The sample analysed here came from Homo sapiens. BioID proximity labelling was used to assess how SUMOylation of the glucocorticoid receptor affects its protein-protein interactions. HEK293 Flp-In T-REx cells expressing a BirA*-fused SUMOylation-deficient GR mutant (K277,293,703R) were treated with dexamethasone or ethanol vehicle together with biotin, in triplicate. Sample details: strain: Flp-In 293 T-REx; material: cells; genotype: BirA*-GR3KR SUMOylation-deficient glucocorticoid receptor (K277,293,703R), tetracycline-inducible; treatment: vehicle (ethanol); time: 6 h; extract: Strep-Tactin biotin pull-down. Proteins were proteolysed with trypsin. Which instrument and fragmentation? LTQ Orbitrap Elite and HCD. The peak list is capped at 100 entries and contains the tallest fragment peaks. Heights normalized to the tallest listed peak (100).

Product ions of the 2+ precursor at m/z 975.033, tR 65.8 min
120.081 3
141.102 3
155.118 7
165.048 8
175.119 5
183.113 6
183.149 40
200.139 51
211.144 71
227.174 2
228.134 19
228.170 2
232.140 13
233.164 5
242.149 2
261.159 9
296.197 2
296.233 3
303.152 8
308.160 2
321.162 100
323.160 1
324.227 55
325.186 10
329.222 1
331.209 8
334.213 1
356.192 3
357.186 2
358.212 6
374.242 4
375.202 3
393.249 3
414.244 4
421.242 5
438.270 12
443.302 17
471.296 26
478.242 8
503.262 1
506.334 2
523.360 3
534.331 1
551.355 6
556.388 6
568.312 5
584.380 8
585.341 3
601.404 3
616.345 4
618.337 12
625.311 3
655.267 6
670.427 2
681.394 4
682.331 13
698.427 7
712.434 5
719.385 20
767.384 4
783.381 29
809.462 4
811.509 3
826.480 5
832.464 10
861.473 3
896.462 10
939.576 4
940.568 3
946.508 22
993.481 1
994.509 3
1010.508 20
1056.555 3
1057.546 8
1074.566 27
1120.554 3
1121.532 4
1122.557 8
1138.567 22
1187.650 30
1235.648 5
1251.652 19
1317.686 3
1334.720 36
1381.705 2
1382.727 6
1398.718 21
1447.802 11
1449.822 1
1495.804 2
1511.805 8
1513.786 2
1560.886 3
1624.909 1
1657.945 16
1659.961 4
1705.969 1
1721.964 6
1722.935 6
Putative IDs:
* NIPLLFLQNITGFM[Oxidation]VGR 99%
PTMs: oxidation on M14; Formula: C90H145N23O23S; Calculated monoisotopic mass: 1948.0604 Da; Intensity explained: 60%; Bonds covered: 15 of 16; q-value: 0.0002; Protein's organism: Homo sapiens; Order taken from the database: N1-I2
Peak annotations: 324.23 int. IPL, 200.14 a2+, 1334.72 y12-CH4SO+, 1187.65 y11-CH4SO+, 783.38 y7+, 1074.57 y10-CH4SO+, 471.30 int. PLLF, 946.51 y9-CH4SO+, 1138.57 y10+, 1398.72 y12+, 719.39 y7-CH4SO+, 1010.51 y9+, 1251.65 y11+, 228.13 b2+, 1657.95 y15-CH4SO+, 232.14 y2+, 682.33 y6+, 438.27 b4+, 618.34 y6-CH4SO+, 1447.80 y13-CH4SO+, 325.19 b3+, 832.46 y8-CH4SO+, 896.46 y8+, 1511.81 y13+, 331.21 y3+, 584.38 int. PLLFL, 478.24 y4+, 698.43 b6+, 551.36 b5+, 712.43 int. PLLFLQ, 421.24 b4-NH3+, 175.12 y1+, 1121.53 y10-NH3+, 681.39 b6-NH3+, 374.24 int. LLF, 414.24 y4-CH4SO+, 523.36 a5+, 1560.89 y14-CH4SO+, 625.31 y5+, 120.08 imm. F, 356.19 int. LQN, 861.47 y15++, 811.51 b7+, 1120.55 y10-H2O+, 670.43 a6+, 308.16 b3-NH3+, 534.33 b5-NH3+, 993.48 y9-NH3+, 503.26 int. FLQN